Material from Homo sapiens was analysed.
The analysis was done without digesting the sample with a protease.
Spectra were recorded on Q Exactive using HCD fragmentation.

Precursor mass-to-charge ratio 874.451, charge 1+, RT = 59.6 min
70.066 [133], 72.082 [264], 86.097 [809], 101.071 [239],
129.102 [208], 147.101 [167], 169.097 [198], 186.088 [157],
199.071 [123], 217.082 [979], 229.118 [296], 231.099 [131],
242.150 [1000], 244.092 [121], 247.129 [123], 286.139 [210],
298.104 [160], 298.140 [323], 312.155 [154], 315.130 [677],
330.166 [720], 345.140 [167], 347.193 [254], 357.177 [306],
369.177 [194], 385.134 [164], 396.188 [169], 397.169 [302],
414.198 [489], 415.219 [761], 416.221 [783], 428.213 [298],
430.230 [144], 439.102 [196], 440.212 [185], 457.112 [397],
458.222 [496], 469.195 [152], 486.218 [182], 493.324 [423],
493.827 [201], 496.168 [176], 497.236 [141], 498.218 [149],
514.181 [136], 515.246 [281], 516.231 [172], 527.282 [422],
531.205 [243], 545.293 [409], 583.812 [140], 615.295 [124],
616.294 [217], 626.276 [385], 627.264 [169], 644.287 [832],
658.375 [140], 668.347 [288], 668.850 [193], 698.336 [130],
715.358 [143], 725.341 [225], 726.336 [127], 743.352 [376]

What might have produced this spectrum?
- SEIQGEVL - 99%

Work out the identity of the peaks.
y5 545.293
y6 658.375
b2 217.082
b3 330.166
b4 458.222
b5 515.246
b6 644.287
b7 743.352
y5-H2O 527.282
b4-H2O 440.212
b5-H2O 497.236
b5-NH3 498.218
b6-H2O 626.276
b6-NH3 627.264
b7-H2O 725.341
b7-NH3 726.336
a4 430.230
a6 616.294
a7 715.358
internal-GEV 286.139
internal-QGE 315.130
internal-QGEV 414.198
internal-EIQG 428.213
Imm-V 72.082
Imm-L/I 86.097
Imm-Q 101.071

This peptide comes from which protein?
BAG family molecular chaperone regulator 5 (BAG5, Q9UL15), residues 377 to 384.

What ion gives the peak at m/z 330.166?
For m/z 330.166, the assignment is b3: the first 3 residues (SEI), charge 1+.

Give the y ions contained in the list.
y5 and y6.

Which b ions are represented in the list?
b2, b3, b4, b5, b6 and b7.